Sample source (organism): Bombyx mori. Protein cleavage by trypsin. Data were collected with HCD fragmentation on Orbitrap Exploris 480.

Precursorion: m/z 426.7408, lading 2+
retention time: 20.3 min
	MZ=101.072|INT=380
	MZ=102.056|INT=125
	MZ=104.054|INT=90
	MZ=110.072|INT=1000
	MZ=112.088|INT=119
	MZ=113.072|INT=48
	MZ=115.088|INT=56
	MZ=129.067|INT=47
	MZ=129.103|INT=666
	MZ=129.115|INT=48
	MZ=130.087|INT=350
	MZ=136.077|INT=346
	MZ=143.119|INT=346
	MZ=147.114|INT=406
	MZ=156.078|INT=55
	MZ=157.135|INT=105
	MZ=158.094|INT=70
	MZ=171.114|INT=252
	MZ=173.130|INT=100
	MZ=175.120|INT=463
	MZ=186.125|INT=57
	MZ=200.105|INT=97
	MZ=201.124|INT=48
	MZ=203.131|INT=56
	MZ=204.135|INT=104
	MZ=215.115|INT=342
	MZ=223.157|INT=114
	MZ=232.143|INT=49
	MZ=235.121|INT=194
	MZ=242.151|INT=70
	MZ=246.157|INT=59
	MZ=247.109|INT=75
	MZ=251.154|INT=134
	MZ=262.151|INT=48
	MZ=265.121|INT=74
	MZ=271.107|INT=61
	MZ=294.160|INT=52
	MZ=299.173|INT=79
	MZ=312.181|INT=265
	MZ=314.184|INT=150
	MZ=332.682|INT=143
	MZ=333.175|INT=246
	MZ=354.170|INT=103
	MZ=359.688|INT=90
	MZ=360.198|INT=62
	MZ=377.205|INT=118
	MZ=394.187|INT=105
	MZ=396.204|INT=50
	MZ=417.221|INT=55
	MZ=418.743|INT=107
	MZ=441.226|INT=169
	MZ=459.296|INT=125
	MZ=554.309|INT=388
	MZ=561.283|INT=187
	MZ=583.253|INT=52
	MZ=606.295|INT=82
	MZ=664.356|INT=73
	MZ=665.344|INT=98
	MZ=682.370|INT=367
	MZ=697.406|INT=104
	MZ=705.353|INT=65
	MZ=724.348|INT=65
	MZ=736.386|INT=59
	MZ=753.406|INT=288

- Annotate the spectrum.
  {"y1": 175.120, "y2": 312.181, "y3": 441.226, "y4": 554.309, "y5": 682.370, "y6": 753.406, "y6 2+": 377.205, "b2": 171.114, "b3": 299.173, "y1-NH3": 158.094, "y5-H2O": 664.356, "y5-NH3": 665.344, "y5-H2O 2+": 332.682, "y5-NH3 2+": 333.175, "y6-NH3": 736.386, "a2": 143.119, "internal AQ": 200.105, "internal QL": 242.151, "Q immonium": 101.072, "E immonium": 102.056, "H immonium": 110.072, "R-NH3 immonium": 112.088, "R immonium": 129.115}

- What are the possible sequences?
  1. VAQLEHR	almost certain

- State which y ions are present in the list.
  y1, y2, y3, y4, y5 and y6.